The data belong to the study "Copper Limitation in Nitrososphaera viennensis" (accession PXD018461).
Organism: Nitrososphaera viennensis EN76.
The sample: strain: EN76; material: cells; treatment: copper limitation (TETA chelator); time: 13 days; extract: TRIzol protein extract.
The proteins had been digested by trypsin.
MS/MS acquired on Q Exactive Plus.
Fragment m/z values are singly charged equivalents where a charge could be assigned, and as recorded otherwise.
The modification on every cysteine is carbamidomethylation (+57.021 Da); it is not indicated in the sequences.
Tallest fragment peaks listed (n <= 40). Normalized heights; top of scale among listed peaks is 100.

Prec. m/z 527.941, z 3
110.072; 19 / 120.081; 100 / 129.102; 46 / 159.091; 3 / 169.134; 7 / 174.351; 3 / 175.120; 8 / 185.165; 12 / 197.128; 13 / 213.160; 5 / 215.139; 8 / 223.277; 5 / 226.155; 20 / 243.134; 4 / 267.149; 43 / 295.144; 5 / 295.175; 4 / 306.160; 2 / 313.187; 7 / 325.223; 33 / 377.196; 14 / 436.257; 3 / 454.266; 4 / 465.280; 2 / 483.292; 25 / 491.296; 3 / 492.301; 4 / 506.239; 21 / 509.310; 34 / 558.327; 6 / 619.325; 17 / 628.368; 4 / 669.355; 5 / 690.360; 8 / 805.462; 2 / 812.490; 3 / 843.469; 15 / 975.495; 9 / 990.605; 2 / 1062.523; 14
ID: FFPKSPSTALEAMR (prob. 99%)
Intensity explained: 52%; Bond coverage: 9 of 13; From protein: Transcription regulator, TrmB (NVIE_007550, A0A060HHE0); Organism: Nitrososphaera viennensis; Neutral mass: 1580.801 Da
Peaks accounted for: 120.081 is imm F, 175.120 is y(1), 215.139 is internal LE-CO, 226.155 is internal PK, 243.134 is internal LE, 267.149 is a(2), 295.144 is b(2), 295.175 is internal PKS-H2O, 306.160 is y(2), 313.187 is internal PKS, 377.196 is y(3), 506.239 is y(4), 619.325 is y(5), 690.360 is y(6), 975.495 is y(9), 1062.523 is y(10)